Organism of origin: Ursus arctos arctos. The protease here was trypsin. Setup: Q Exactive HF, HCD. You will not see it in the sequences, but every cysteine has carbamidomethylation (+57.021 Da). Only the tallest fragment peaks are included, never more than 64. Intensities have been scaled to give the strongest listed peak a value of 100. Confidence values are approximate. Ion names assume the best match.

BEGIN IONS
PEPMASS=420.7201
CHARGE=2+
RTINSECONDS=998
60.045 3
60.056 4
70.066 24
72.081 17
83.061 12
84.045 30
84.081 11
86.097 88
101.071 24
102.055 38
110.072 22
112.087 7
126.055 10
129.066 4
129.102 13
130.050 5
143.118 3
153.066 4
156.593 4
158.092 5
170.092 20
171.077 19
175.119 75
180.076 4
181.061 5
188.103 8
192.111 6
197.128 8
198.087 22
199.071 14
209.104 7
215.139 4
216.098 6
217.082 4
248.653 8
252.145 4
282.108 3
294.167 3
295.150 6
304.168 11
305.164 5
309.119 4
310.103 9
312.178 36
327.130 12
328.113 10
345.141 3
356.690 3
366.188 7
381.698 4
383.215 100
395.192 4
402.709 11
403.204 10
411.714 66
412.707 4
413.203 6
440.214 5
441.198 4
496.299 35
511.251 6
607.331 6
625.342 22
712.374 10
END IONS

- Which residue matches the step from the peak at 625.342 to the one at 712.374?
  The observed gap, 87.032, agrees with the residue mass of serine (S), 87.032.

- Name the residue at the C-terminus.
  Arginine [R].

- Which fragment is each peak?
  60.05: immonium S
84.05: immonium E-H2O
86.10: immonium L/I
101.07: a1
102.06: immonium E
110.07: immonium H
112.09: immonium R-NH3
158.09: y1-NH3
175.12: y1
188.10: a2
198.09: b2-H2O
199.07: b2-NH3
209.10: internal-AH
216.10: b2
217.08: internal-SE
248.65: y4²⁺
294.17: y2-H2O
295.15: y2-NH3
304.17: y5-H2O²⁺
312.18: y2
327.13: b3-H2O
328.11: b3-NH3
345.14: b3
356.69: y6²⁺
366.19: y3-NH3
383.22: y3
411.71: precursor-H2O²⁺
440.21: b4-H2O
441.20: b4-NH3
496.30: y4
511.25: b5-H2O
607.33: y5-H2O
625.34: y5
712.37: y6

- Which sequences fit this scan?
  #1 QSEIAHR, probability 99%